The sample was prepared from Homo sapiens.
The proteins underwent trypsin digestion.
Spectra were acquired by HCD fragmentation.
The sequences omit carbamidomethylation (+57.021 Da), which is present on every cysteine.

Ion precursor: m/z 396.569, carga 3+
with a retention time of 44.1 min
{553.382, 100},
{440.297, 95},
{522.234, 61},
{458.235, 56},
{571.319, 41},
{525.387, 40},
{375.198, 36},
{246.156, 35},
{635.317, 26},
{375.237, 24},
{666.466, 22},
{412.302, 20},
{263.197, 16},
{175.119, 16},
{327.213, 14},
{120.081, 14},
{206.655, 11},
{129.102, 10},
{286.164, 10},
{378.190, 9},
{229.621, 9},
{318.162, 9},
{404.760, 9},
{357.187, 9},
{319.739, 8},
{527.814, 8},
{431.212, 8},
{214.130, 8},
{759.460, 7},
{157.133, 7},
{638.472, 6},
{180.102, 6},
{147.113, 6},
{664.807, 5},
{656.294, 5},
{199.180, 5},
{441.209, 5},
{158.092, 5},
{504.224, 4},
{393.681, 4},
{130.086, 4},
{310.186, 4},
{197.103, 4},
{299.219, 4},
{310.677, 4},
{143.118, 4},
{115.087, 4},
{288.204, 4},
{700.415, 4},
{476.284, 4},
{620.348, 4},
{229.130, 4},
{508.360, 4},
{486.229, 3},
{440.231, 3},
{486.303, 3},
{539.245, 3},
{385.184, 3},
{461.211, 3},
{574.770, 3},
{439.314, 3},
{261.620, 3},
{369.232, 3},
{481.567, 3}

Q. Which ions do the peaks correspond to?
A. y1 at 175.119, y2 at 246.156, y3 at 375.198, y4 at 522.234, y4++ at 261.620, y5 at 635.317, y5++ at 318.162, b2 at 214.130, b3 at 327.213, b4 at 440.297, b5 at 553.382, b6 at 666.466, y1-NH3 at 158.092, y2-NH3 at 229.130, y3-H2O at 357.187, y4-CH4SO at 458.235, y4-H2O at 504.224, y4-CH4SO++ at 229.621, y5-CH4SO at 571.319, y5-CH4SO++ at 286.164, b2-NH3 at 197.103, b3-NH3 at 310.186, a3 at 299.219, a4 at 412.302, a5 at 525.387, a6 at 638.472, p-CH4SO+++ at 375.237

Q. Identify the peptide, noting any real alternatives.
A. GRLLILM(+15.99)EAR, 99%

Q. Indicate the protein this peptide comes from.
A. Isoleucine--tRNA ligase, cytoplasmic (IARS1, P41252), residues 253 to 262.

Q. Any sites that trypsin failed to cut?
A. Uncut after R2; total 1.